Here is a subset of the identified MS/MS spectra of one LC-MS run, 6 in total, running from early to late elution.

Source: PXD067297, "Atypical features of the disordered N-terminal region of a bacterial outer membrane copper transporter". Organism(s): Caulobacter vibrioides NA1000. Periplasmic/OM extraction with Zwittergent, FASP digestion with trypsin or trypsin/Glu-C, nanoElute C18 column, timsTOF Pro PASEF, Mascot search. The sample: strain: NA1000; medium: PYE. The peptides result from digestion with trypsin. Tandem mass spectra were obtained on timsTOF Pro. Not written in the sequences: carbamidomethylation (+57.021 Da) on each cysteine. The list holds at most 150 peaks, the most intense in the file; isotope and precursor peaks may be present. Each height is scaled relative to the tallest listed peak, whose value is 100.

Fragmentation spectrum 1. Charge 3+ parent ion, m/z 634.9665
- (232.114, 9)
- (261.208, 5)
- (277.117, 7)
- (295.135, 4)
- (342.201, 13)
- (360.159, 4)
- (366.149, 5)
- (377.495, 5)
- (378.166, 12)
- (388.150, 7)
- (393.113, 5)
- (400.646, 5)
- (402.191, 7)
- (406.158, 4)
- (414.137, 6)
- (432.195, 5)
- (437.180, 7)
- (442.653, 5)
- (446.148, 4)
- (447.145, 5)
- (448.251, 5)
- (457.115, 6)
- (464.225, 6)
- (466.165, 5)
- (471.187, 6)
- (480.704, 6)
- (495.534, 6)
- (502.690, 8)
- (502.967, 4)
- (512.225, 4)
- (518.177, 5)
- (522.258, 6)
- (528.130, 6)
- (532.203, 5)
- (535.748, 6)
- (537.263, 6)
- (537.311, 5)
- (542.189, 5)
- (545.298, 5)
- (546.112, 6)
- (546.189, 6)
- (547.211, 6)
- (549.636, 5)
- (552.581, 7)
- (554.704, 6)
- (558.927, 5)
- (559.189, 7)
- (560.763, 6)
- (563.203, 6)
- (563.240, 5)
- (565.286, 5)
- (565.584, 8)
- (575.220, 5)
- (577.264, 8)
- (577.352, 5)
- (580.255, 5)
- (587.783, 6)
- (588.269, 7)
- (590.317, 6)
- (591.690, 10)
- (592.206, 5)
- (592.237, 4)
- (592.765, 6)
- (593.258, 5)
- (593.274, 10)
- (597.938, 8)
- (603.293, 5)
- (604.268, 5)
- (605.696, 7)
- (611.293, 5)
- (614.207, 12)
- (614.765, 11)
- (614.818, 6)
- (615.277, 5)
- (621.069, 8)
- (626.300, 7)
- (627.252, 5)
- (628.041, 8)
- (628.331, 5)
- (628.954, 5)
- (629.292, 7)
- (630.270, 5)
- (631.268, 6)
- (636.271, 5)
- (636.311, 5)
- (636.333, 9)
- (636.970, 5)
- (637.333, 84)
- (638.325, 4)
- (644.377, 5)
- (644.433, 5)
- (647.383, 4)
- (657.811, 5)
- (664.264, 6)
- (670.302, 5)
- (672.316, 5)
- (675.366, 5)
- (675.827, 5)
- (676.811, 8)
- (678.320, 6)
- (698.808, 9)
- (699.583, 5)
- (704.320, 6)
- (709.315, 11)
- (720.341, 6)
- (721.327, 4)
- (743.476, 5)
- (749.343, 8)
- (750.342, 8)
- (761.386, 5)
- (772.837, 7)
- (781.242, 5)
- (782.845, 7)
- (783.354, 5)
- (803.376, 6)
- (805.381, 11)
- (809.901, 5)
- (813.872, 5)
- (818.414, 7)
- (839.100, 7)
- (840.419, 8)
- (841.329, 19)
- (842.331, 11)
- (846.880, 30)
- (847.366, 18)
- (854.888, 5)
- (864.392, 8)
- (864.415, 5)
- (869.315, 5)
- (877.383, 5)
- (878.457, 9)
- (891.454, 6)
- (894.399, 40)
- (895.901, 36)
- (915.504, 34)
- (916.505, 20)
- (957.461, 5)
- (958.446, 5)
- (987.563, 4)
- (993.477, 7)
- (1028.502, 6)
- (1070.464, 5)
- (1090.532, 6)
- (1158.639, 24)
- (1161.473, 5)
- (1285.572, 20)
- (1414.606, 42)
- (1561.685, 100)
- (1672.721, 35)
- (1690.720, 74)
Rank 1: IVEFETNDDEKAM(ox)FAK
Posterior probability: 90%
Calculated mass: 1901.8717 Da
Annotation: 840.419 (y7+), 1070.464 (y9+), 535.748 (y9++), 592.765 (y10++), 1285.572 (y11+), 1414.606 (y12+), 1561.685 (y13+), 1690.720 (y14+), 342.201 (b3+), 448.251 (y4-CH4SO+), 647.383 (y6-CH4SO+), 891.454 (y8-CH4SO+), 560.763 (y10-CH4SO++), 698.808 (y12-H2O++), 772.837 (y13-NH3++), 1672.721 (y14-H2O+), 628.954 (precursor-H2O+++), 629.292 (precursor-NH3+++), 366.149 (int(AM(ox)F)), 378.166 (int(FET)), 388.150 (int(EFE-H2O)), 406.158 (int(EFE)), 446.148 (int(TNDD))

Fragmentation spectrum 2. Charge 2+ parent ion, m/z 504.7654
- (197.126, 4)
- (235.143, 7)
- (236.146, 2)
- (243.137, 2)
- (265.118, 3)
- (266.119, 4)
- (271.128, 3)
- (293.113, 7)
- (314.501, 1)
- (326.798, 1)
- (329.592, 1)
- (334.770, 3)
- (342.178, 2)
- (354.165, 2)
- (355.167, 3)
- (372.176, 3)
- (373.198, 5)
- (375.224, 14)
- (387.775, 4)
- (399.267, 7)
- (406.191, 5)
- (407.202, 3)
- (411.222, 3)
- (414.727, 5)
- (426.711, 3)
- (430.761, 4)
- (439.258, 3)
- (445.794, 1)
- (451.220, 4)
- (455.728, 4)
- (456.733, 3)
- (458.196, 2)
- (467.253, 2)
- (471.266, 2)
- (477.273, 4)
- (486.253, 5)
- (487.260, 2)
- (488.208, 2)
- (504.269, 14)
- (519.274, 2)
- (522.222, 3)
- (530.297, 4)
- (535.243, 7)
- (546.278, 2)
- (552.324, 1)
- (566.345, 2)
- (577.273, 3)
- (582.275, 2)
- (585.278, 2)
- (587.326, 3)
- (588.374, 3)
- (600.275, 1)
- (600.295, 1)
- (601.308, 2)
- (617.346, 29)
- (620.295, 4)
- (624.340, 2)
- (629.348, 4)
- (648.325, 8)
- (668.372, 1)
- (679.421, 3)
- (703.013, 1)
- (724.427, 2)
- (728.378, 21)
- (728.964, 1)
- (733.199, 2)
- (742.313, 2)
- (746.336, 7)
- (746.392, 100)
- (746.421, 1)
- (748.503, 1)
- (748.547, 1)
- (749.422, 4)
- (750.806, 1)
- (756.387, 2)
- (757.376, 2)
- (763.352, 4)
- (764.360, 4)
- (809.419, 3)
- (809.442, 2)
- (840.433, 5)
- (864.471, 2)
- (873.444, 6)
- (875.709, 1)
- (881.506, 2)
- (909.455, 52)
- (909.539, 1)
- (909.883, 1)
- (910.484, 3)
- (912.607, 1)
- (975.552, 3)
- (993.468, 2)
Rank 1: VYEIEIDK
Posterior probability: 95%
Calculated mass: 1007.5175 Da
Annotation: 375.224 (y3+), 617.346 (y5+), 746.392 (y6+), 909.455 (y7+), 486.253 (y4-H2O+), 728.378 (y6-H2O+), 235.143 (a2+), 265.118 (int(YE-CO)), 293.113 (int(YE)), 354.165 (int(EIE-H2O)), 372.176 (int(EIE)), 535.243 (int(YEIE)), 236.146 (a2+ M+1), 487.260 (y4-H2O+ M+1)

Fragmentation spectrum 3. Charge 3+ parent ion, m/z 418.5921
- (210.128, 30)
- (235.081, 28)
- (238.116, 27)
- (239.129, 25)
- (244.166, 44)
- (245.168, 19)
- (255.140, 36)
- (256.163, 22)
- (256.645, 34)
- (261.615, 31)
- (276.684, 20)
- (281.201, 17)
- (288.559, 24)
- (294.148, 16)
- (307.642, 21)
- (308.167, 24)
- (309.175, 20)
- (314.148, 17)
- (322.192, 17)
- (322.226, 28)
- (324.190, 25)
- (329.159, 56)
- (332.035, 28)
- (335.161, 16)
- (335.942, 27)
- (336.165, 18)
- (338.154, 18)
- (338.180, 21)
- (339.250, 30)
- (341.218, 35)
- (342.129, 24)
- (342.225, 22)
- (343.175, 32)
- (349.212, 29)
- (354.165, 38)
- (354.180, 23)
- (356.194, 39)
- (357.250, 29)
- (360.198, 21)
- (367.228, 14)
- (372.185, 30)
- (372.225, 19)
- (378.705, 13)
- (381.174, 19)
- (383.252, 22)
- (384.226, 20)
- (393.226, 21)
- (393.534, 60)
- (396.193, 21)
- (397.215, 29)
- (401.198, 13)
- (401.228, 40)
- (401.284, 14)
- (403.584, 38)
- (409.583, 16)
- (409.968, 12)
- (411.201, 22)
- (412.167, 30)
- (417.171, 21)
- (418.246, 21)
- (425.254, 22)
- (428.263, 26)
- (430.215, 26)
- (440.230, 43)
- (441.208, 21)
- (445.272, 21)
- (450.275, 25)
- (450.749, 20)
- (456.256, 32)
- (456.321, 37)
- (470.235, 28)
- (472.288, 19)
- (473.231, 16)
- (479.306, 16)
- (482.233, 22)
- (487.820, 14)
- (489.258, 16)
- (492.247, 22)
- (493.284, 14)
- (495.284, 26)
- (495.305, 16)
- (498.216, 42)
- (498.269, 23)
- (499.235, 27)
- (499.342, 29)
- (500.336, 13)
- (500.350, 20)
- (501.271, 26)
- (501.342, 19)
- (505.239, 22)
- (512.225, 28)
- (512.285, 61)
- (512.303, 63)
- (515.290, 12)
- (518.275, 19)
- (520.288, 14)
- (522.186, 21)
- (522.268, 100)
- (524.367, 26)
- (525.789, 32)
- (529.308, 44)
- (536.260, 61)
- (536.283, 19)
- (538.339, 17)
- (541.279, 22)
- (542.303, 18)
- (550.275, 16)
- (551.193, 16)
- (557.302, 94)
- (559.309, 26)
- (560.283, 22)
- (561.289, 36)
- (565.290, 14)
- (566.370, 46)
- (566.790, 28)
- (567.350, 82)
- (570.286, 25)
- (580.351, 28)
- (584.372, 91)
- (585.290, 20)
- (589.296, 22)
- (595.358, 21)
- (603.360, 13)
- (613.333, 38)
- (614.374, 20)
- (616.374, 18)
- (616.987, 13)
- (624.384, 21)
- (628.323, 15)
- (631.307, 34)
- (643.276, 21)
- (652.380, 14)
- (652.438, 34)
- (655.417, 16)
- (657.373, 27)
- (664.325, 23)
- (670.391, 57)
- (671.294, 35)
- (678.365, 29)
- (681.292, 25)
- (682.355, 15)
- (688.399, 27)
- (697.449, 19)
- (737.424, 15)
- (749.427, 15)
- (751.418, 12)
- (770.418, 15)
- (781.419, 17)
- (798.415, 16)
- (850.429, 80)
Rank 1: GKQGSVLQVLPK
Posterior probability: 90%
Calculated mass: 1252.7503 Da
Annotation: 244.166 (y2+), 357.250 (y3+), 456.321 (y4+), 584.372 (y5+), 697.449 (y6+), 557.302 (b6+), 670.391 (b7+), 567.350 (y5-NH3+), 354.180 (b4-NH3+), 440.230 (b5-H2O+), 441.208 (b5-NH3+), 652.380 (b7-H2O+), 781.419 (b8-NH3+), 529.308 (a6+)

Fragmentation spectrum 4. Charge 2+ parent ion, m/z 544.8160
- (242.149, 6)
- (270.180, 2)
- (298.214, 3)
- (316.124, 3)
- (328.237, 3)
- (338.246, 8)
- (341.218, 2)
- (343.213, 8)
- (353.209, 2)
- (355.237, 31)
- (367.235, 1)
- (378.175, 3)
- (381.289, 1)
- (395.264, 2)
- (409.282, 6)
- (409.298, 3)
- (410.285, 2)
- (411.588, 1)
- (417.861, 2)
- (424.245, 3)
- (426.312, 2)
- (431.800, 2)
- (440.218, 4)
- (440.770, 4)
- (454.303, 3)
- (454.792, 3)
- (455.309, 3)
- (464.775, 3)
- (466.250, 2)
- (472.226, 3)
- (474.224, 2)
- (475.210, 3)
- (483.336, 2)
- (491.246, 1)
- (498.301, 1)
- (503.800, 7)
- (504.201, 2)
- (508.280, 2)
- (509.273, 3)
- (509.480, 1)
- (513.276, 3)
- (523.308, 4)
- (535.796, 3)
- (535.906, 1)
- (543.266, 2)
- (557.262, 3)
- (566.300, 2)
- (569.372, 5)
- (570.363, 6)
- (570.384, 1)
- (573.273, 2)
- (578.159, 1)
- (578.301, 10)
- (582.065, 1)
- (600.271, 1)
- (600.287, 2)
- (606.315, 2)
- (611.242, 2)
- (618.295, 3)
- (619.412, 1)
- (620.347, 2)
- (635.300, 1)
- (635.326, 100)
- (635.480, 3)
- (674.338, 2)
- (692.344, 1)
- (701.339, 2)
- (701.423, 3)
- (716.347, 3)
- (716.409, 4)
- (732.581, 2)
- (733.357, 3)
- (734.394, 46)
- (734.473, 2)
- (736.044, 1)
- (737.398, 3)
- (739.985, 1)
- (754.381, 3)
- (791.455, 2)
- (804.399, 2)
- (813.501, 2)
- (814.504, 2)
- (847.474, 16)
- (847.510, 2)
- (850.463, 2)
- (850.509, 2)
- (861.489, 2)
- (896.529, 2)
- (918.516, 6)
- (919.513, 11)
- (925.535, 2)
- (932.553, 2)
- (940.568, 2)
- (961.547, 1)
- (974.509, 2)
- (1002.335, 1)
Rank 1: GLALVGANAFR
Posterior probability: 99%
Calculated mass: 1087.6138 Da
Annotation: 578.301 (y5+), 635.326 (y6+), 734.394 (y7+), 847.474 (y8+), 424.245 (y8++), 918.516 (y9+), 242.149 (b3+), 355.237 (b4+), 454.303 (b5+), 618.295 (y6-NH3+), 270.180 (int(LVG)), 298.214 (int(LAL)), 341.218 (int(ALVG))

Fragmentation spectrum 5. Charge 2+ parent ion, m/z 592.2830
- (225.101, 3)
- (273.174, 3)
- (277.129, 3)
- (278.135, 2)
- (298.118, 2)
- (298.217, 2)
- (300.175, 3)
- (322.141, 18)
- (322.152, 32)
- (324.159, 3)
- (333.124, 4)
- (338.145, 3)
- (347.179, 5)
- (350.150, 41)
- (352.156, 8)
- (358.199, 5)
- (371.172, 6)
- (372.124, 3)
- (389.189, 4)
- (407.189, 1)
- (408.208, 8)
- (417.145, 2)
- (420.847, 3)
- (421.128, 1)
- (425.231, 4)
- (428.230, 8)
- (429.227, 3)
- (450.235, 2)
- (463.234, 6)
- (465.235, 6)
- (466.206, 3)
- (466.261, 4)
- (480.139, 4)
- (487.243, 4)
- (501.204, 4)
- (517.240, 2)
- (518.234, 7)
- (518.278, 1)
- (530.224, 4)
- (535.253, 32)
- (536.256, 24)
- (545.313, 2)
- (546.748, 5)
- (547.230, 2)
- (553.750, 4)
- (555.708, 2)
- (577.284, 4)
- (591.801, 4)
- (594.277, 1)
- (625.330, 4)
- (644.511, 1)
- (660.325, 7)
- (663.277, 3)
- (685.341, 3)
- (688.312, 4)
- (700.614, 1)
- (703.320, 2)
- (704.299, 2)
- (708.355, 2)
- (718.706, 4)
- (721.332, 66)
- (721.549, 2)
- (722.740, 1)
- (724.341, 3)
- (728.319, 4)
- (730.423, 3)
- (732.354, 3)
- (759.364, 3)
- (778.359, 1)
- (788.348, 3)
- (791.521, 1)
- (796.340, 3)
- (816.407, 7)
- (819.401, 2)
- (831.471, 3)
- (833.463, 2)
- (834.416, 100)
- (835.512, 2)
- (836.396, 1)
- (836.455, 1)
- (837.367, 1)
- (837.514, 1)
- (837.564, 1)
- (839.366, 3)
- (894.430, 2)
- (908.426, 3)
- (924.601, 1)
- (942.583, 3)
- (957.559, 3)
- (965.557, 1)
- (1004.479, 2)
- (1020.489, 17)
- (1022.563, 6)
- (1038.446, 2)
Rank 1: YWIWQMEK
Posterior probability: 99%
Calculated mass: 1182.5532 Da
Annotation: 407.189 (y3+), 535.253 (y4+), 721.332 (y5+), 834.416 (y6+), 1020.489 (y7+), 350.150 (b2+), 463.234 (b3+), 908.426 (b6+), 389.189 (y3-H2O+), 517.240 (y4-H2O+), 518.234 (y4-NH3+), 703.320 (y5-H2O+), 704.299 (y5-NH3+), 816.407 (y6-H2O+), 759.364 (b5-H2O+), 322.152 (a2+), 428.230 (int(IWQ))

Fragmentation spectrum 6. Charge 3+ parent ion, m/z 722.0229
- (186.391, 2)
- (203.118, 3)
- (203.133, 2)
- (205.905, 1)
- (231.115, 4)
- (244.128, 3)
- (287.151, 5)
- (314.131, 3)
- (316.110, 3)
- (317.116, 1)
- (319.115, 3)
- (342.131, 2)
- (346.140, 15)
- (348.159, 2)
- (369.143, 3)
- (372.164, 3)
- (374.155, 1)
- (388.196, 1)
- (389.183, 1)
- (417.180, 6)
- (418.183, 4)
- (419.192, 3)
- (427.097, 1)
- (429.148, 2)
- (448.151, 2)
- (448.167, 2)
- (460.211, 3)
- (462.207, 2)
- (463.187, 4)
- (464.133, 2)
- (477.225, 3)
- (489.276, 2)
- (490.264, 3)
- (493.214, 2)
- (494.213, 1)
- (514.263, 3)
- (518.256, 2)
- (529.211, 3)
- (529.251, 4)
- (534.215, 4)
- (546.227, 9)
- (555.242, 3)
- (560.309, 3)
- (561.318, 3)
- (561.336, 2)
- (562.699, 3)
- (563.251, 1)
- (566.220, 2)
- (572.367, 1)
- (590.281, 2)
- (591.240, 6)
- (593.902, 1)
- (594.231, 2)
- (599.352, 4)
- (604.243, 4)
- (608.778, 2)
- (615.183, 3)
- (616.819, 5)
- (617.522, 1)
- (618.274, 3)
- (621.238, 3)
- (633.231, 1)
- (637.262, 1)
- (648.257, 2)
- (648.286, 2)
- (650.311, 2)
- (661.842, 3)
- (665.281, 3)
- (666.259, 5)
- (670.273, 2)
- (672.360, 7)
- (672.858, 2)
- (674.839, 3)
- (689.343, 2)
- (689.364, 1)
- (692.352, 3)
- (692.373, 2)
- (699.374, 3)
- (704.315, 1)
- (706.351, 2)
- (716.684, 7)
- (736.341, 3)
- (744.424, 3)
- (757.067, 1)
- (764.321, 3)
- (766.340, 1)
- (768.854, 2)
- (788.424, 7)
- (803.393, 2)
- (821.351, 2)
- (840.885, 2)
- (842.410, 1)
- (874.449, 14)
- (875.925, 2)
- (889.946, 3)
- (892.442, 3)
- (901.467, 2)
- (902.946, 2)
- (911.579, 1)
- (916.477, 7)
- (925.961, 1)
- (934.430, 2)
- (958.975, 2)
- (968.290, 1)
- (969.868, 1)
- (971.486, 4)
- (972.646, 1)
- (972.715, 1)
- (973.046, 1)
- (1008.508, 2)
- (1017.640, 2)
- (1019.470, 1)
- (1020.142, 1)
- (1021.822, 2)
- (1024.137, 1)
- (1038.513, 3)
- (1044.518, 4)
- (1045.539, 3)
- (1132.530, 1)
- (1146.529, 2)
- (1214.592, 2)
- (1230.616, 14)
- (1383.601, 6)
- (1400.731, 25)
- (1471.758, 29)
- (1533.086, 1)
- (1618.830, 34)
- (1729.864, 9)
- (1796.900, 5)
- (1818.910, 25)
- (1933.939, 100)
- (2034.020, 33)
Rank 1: MVDAEFAGIWQQVEADKAR
Posterior probability: 99%
Calculated mass: 2163.0419 Da
Annotation: 489.276 (y4+), 560.309 (y5+), 689.364 (y6+), 788.424 (y7+), 916.477 (y8+), 1230.616 (y10+), 672.360 (y11++), 1400.731 (y12+), 1471.758 (y13+), 1618.830 (y14+), 874.449 (y15++), 1818.910 (y16+), 1933.939 (y17+), 231.115 (b2+), 346.140 (b3+), 417.180 (b4+), 546.227 (b5+), 764.321 (b7+), 821.351 (b8+), 934.430 (b9+), 514.263 (y9-NH3++), 692.352 (y12-NH3++), 1729.864 (y15-H2O+), 958.975 (y17-NH3++), 1008.508 (y18-NH3++), 203.118 (a2+), 389.183 (a4+), 244.128 (int(DK)), 419.192 (int(AEFA)), 672.858 (y11++ M+1)